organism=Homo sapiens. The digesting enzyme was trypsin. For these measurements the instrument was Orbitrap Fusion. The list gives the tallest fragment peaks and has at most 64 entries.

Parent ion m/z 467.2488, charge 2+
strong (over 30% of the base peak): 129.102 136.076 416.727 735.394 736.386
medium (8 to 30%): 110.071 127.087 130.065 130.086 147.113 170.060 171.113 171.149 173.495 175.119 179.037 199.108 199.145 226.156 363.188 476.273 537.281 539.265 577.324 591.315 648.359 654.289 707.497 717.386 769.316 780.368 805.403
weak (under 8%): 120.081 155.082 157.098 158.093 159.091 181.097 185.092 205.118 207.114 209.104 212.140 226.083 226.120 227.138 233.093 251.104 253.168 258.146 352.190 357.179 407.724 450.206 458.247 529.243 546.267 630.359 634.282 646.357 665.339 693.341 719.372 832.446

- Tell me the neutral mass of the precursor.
  932.483 Da [(m/z − 1.00728) × 2].

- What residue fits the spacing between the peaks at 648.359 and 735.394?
  Gap of 87.035 observed, consistent with residue mass 87.032 for serine (S).

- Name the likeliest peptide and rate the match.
    TPSATLSEK (prob. 0.99)

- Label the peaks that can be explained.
  y1-H2O at 129.102; y1-NH3 at 130.086; y1 at 147.113; a2 at 171.113; b2-H2O at 181.097; b2 at 199.108; a3 at 258.146; b4 at 357.179; y3 at 363.188; y8-H2O^2+ at 407.724; y8^2+ at 416.727; precursor-H2O^2+ at 458.247; y4 at 476.273; y5 at 577.324; y6 at 648.359; y7-H2O at 717.386; y7 at 735.394; y8 at 832.446

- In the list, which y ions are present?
  y1, y3, y4, y5, y6, y7 and y8.

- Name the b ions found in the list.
  b2 and b4.